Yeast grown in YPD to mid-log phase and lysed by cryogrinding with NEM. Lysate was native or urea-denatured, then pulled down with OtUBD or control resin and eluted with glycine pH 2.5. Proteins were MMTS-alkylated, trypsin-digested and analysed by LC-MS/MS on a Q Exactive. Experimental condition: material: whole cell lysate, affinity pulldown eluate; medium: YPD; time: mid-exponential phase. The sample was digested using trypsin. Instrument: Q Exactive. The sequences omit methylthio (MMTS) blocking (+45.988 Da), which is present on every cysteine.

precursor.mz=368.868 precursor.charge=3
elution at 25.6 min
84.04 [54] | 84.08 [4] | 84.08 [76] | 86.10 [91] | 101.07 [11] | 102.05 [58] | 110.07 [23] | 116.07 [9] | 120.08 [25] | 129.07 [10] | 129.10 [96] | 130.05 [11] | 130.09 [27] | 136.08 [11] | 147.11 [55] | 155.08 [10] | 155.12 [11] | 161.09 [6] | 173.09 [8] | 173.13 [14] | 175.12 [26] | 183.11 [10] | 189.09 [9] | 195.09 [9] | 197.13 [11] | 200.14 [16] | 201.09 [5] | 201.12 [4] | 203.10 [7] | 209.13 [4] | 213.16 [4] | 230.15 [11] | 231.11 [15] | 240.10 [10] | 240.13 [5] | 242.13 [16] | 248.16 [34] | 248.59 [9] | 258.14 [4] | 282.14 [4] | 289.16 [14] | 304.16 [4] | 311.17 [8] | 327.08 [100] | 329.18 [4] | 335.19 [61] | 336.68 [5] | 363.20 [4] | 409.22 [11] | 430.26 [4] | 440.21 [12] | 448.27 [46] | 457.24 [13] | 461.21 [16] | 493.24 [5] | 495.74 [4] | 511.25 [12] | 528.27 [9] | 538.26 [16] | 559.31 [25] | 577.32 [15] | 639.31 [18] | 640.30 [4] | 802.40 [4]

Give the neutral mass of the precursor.
Take the m/z, subtract 1.00728, multiply what remains by 3, and you get 1103.582 Da.

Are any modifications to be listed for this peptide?
No, there is none to report.

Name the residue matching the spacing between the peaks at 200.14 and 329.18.
The residue mass of glutamate (E) is 129.04, which matches the gap of 129.04.

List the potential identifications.
AKEQAELSTK (very strong)

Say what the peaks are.
y1 (147.11) | y2 (248.16) | y3 (335.19) | y4 (448.27) | y5 (577.32) | y5++ (289.16) | b2 (200.14) | b3 (329.18) | b4 (457.24) | b5 (528.27) | y1-H2O (129.10) | y1-NH3 (130.09) | y2-H2O (230.15) | y2-NH3++ (116.07) | y4-H2O (430.26) | y5-H2O (559.31) | b2-NH3 (183.11) | b3-H2O (311.17) | b4-NH3 (440.21) | b5-NH3 (511.25) | b6-H2O (639.31) | ST-CO internal (161.09) | AE-CO internal (173.09) | LS-CO internal (173.13) | ST internal (189.09) | AE internal (201.09) | LS internal (201.12) | KE-H2O internal (240.13) | KE internal (258.14) | immonium E-H2O (84.04) | immonium K-NH3 (84.08) | immonium L/I (86.10) | immonium Q (101.07) | immonium E (102.05)

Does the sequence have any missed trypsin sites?
Missed sites: 1, after K2.

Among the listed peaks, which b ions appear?
b2, b3, b4 and b5.

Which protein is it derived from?
Eisosome protein 1 (EIS1, Q05050), residues 629 to 638.

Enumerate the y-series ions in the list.
y1, y2, y3, y4 and y5.